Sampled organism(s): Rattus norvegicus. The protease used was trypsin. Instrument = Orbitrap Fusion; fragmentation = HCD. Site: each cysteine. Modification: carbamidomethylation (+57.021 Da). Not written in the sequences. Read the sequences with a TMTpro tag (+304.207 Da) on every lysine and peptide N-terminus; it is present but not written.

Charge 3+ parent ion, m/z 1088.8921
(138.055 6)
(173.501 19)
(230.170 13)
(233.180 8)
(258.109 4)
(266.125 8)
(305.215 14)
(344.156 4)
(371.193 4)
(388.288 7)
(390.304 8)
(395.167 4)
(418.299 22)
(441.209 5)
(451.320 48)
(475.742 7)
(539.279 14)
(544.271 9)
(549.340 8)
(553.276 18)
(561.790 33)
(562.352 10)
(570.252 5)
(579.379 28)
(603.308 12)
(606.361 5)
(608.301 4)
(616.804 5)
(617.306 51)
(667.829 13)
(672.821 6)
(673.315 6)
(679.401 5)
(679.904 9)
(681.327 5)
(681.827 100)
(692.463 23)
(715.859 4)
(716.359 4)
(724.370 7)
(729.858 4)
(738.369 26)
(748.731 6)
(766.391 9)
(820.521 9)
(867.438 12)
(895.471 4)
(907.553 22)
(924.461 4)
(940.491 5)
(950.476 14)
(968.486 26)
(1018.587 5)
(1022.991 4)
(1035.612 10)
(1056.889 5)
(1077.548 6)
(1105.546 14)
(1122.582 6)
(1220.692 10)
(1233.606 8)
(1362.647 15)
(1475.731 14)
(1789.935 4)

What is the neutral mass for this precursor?
That works out to 3263.654 Da: (m/z − 1.00728) × 3.

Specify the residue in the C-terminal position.
K (lysine).

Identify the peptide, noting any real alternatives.
LMGCTTHQELPTGGQEGQQSQLQK [very high]

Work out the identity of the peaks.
{"451.320": "y(1) +K", "579.379": "y(2) +Q", "692.463": "y(3) +L", "820.521": "y(4) +Q", "907.553": "y(5) +S", "1035.612": "y(6) +Q", "1220.692": "y(8) +GQ", "1789.935": "y(14)", "895.471": "y(14)++", "418.299": "b(1) +L", "549.340": "b(2) +M", "606.361": "b(3) +G", "766.391": "b(4) +C", "867.438": "b(5) +T", "968.486": "b(6) +T", "1105.546": "b(7) +H", "553.276": "b(7)++", "1233.606": "b(8) +Q", "617.306": "b(8)++", "1362.647": "b(9) +E", "681.827": "b(9)++", "1475.731": "b(10) +L", "738.369": "b(10)++", "1022.991": "b(16)++", "562.352": "y(2)-NH3", "1018.587": "y(6)-NH3", "950.476": "b(6)-H2O", "544.271": "b(7)-H2O++", "608.301": "b(8)-H2O++", "672.821": "b(9)-H2O++", "673.315": "b(9)-NH3++", "729.858": "b(10)-NH3++", "390.304": "a(1)", "940.491": "a(6)", "1077.548": "a(7)", "258.109": "internal-QE", "266.125": "internal-HQ", "344.156": "internal-QQS", "371.193": "internal-QEL", "395.167": "internal-HQE", "441.209": "internal-PTGGQ", "570.252": "internal-PTGGQE", "305.215": "cleaved tag"}

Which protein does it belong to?
Synaptosomal-associated protein 47 (Snap47, Q6P6S0), residues 333 to 356.